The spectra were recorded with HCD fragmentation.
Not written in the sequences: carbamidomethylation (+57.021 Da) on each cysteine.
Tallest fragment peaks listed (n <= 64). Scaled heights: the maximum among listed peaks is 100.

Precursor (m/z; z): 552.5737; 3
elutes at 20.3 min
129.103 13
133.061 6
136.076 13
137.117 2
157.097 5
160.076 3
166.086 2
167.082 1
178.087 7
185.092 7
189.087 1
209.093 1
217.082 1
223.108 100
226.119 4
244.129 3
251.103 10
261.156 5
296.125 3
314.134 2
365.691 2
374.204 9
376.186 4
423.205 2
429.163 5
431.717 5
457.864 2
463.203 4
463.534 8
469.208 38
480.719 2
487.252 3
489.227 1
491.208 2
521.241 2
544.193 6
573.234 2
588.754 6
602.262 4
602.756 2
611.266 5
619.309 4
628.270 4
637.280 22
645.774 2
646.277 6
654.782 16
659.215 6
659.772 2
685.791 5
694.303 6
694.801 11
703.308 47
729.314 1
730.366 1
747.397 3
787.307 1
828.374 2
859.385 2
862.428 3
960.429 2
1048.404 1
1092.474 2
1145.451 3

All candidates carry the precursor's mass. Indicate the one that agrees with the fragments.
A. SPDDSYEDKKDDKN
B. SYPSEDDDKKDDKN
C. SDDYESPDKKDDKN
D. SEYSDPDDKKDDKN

Pick B, SYPSEDDDKKDDKN. The number of matched b and y ions is 10 for A, 15 for B, 9 for C and 11 for D.

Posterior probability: 99%
Peaks accounted for: 133.061 y1 | 136.076 immonium Y | 157.097 internal PS-CO | 167.082 internal PS-H2O | 185.092 internal PS | 189.087 internal SE-CO | 217.082 internal SE | 223.108 a2 | 244.129 y2-NH3 | 251.103 b2 | 261.156 y2 | 296.125 internal PSE-H2O | 314.134 internal PSE | 365.691 y6-NH3(2+) | 374.204 y6(2+) | 376.186 y3 | 423.205 y7-NH3(2+) | 429.163 internal PSED | 431.717 y7(2+) | 469.208 y12(3+) | 480.719 y8-NH3(2+) | 487.252 internal DDKK | 489.227 y8(2+) | 491.208 y4 | 544.193 internal PSEDD | 602.262 y10-H2O(2+) | 602.756 y10-NH3(2+) | 611.266 y10(2+) | 619.309 y5 | 645.774 y11-H2O(2+) | 654.782 y11(2+) | 659.215 internal PSEDDD | 694.303 y12-H2O(2+) | 694.801 y12-NH3(2+) | 703.308 y12(2+) | 747.397 y6 | 862.428 y7 | 960.429 y8-NH3 | 1092.474 y9